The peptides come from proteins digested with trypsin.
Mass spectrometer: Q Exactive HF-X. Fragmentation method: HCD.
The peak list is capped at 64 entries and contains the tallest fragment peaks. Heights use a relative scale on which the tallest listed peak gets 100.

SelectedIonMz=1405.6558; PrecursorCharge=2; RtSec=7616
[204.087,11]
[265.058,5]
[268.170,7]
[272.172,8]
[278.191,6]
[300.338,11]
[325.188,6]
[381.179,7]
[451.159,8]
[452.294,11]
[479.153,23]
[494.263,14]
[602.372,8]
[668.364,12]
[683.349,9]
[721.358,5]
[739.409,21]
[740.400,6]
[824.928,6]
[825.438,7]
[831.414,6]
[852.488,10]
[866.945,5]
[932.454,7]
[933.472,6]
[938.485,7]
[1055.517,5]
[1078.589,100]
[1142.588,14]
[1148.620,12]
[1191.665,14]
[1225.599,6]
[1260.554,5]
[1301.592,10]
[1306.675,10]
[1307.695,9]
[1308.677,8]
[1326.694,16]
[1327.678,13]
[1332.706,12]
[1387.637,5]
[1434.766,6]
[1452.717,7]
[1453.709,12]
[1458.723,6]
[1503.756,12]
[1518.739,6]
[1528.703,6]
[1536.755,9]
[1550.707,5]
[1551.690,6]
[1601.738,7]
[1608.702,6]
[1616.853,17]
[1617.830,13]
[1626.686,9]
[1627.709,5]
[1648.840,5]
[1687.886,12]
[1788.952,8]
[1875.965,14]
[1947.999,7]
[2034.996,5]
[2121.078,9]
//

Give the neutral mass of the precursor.
2809.297 Da [(m/z − 1.00728) × 2].

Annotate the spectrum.
268.17 -> y2; 452.29 -> y4; 668.36 -> y6; 739.41 -> y7; 852.49 -> y8; 1078.59 -> y10; 1191.67 -> y11; 1306.68 -> y12; 1434.77 -> y13; 1601.74 -> y14; 265.06 -> b2; 479.15 -> b4; 1503.76 -> y14-H3PO4; 1616.85 -> y15-H3PO4; 1687.89 -> y16-H3PO4; 1788.95 -> y17-H3PO4; 1875.97 -> y18-H3PO4; 938.49 -> y18-H3PO4(2+); 2121.08 -> y21-H3PO4; 381.18 -> b4-H3PO4; 494.26 -> b5-H3PO4; 451.16 -> a4

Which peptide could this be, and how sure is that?
S[+79.9663]PDVISSASTALS[+79.9663]QDIPEIASEALSR[+6.0201], probability 99%